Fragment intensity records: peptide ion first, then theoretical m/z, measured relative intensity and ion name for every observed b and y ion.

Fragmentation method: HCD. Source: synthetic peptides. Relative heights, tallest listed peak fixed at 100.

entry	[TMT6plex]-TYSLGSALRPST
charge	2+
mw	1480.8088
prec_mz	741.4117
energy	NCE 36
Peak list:
120.066: 1 <y1+>
207.098: 7 <y2+>
304.150: 41 <y3+>
331.218: 53 <b1+>
460.251: 8 <y4+>
494.281: 29 <b2+>
573.336: 6 <y5+>
581.313: 55 <b3+>
589.840: 100 <b9++>
638.367: 3 <b10++>
644.373: 7 <y6+>
681.883: 22 <b11++>
694.397: 27 <b4+>
731.405: 10 <y7+>
751.419: 34 <b5+>
788.426: 38 <y8+>
838.451: 49 <b6+>
901.510: 22 <y9+>
909.488: 71 <b7+>
988.542: 39 <y10+>
1022.572: 31 <b8+>
1151.605: 55 <y11+>
1178.673: 2 <b9+>
$$$$

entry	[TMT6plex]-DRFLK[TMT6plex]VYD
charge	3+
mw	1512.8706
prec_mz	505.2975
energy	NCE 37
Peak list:
134.045: 12 <y1+>
251.153: 88 <b2++>
297.108: 100 <y2+>
324.687: 20 <b3++>
345.197: 60 <b1+>
381.229: 16 <b4++>
501.298: 12 <b2+>
559.858: 32 <b5++>
585.348: 84 <y7++>
609.392: 28 <b6++>
648.367: 4 <b3+>
753.434: 28 <y4+>
761.451: 24 <b4+>
866.518: 20 <y5+>
1013.587: 20 <y6+>
$$$$

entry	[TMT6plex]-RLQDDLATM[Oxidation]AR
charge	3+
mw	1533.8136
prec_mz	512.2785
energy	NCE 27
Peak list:
175.119: 11 <y1+>
371.724: 56 <b4++>
429.238: 100 <b5++>
485.780: 11 <b6++>
565.276: 11 <y5+>
678.360: 22 <y6+>
$$$$

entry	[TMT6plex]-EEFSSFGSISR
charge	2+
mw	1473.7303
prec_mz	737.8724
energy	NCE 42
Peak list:
175.119: 100 <y1+>
262.151: 23 <y2+>
359.213: 72 <b1+>
375.235: 9 <y3+>
462.267: 7 <y4+>
488.255: 61 <b2+>
519.289: 11 <y5+>
635.324: 29 <b3+>
666.357: 9 <y6+>
722.356: 26 <b4+>
753.389: 9 <y7+>
809.388: 41 <b5+>
840.421: 9 <y8+>
956.456: 7 <b6+>
987.489: 11 <y9+>
1013.478: 14 <b7+>
1100.510: 10 <b8+>
1116.532: 9 <y10+>
$$$$

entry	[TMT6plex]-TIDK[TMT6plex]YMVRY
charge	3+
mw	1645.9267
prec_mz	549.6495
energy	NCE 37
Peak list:
182.081: 8 <y1+>
331.218: 14 <b1+>
338.182: 7 <y2+>
437.251: 5 <y3+>
444.302: 8 <b2+>
458.797: 54 <b4++>
540.329: 88 <b5++>
544.810: 62 <y6++>
559.329: 57 <b3+>
568.291: 8 <y4+>
602.323: 8 <y7++>
605.849: 100 <b6++>
655.383: 49 <b7++>
658.865: 17 <y8++>
731.354: 8 <y5+>
$$$$

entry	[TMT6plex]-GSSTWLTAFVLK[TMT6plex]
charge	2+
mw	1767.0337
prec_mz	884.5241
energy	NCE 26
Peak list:
287.192: 7 <b1+>
374.224: 13 <b2+>
376.276: 86 <y1+>
461.256: 15 <b3+>
489.360: 82 <y2+>
562.303: 37 <b4+>
588.428: 45 <y3+>
735.497: 58 <y4+>
748.383: 57 <b5+>
806.534: 49 <y5+>
861.467: 95 <b6+>
907.581: 100 <y6+>
962.514: 49 <b7+>
1020.665: 48 <y7+>
1033.552: 50 <b8+>
1180.620: 48 <b9+>
1206.745: 37 <y8+>
1279.688: 74 <b10+>
1307.792: 15 <y9+>
1392.772: 71 <b11+>
1394.824: 13 <y10+>
$$$$

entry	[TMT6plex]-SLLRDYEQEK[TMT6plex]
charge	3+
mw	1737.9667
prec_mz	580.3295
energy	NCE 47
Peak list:
253.163: 18 <y2++>
317.202: 64 <b1+>
350.239: 17 <b4++>
376.276: 75 <y1+>
407.753: 39 <b5++>
430.286: 100 <b2+>
489.285: 2 <b6++>
505.318: 35 <y2+>
543.370: 45 <b3+>
553.806: 13 <b7++>
617.835: 5 <b8++>
633.377: 22 <y3+>
699.471: 3 <b4+>
762.419: 13 <y4+>
814.498: 4 <b5+>
925.483: 7 <y5+>
1040.510: 5 <y6+>
1106.604: 4 <b7+>
1234.663: 1 <b8+>
$$$$

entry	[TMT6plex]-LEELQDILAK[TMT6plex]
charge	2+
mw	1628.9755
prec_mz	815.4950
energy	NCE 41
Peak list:
343.254: 59 <b1+>
376.276: 72 <y1+>
447.313: 66 <y2+>
472.297: 69 <b2+>
560.397: 42 <y3+>
601.339: 90 <b3+>
673.481: 34 <y4+>
714.424: 31 <b4+>
788.508: 15 <y5+>
842.482: 17 <b5+>
916.567: 9 <y6+>
957.509: 100 <b6+>
1029.651: 6 <y7+>
1070.593: 21 <b7+>
1158.693: 3 <y8+>
1183.677: 10 <b8+>
1254.714: 4 <b9+>
1287.736: 4 <y9+>
$$$$

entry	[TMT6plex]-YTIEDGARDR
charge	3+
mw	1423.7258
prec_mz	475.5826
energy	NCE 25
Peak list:
175.119: 12 <y1+>
287.656: 100 <y5++>
290.146: 1 <y2+>
345.170: 24 <y6++>
393.234: 2 <b1+>
494.281: 6 <b2+>
516.757: 2 <y9++>
607.365: 7 <b3+>
625.814: 21 <b9++>
736.408: 12 <b4+>
851.435: 39 <b5+>
$$$$

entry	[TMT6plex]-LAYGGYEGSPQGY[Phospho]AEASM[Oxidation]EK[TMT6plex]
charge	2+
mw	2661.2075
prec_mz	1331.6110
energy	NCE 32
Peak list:
343.254: 88 <b1+>
376.276: 74 <y1+>
414.291: 100 <b2+>
505.318: 26 <y2+>
577.355: 77 <b3+>
634.376: 40 <b4+>
652.354: 14 <y3+>
691.398: 36 <b5+>
739.386: 25 <y4+>
810.423: 32 <y5+>
854.461: 43 <b6+>
939.465: 17 <y6+>
983.504: 85 <b7+>
1010.503: 17 <y7+>
1040.525: 37 <b8+>
1127.557: 94 <b9+>
1253.532: 10 <y8+>
1310.554: 18 <y9+>
1409.690: 9 <b12+>
1535.665: 34 <y11+>
$$$$

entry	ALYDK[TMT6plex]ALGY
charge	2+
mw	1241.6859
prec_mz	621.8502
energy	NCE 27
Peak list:
182.081: 21 <y1+>
185.128: 38 <b2+>
239.103: 43 <y2+>
348.192: 4 <b3+>
352.187: 14 <y3+>
410.742: 26 <b5++>
446.260: 49 <b6++>
463.219: 5 <b4+>
502.803: 17 <b7++>
531.313: 19 <b8++>
780.482: 27 <y5+>
820.477: 74 <b5+>
891.514: 100 <b6+>
895.509: 49 <y6+>
1004.598: 37 <b7+>
1058.572: 67 <y7+>
1061.619: 6 <b8+>
$$$$

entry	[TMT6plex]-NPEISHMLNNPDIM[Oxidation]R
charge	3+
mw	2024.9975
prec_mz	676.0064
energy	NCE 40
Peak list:
175.119: 22 <y1+>
344.213: 68 <b1+>
435.238: 7 <y3+>
441.266: 7 <b2+>
454.245: 31 <b6++>
519.766: 8 <b7++>
550.265: 1 <y4+>
570.308: 83 <b3+>
576.308: 3 <b8++>
633.329: 4 <b9++>
647.318: 6 <y5+>
683.393: 53 <b4+>
690.351: 3 <b10++>
761.361: 1 <y6+>
770.425: 100 <b5+>
796.390: 1 <b12++>
875.404: 3 <y7+>
907.484: 11 <b6+>
988.488: 3 <y8+>
1038.524: 3 <b7+>
$$$$

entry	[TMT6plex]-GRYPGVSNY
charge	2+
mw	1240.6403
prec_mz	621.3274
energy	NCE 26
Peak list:
182.081: 8 <y1+>
296.124: 13 <y2+>
352.208: 2 <b4++>
380.719: 6 <b5++>
383.156: 12 <y3+>
430.253: 14 <b6++>
443.293: 11 <b2+>
473.769: 23 <b7++>
530.790: 100 <b8++>
606.356: 15 <b3+>
636.299: 22 <y6+>
799.362: 4 <y7+>
859.499: 8 <b6+>
946.531: 5 <b7+>
955.463: 1 <y8+>
$$$$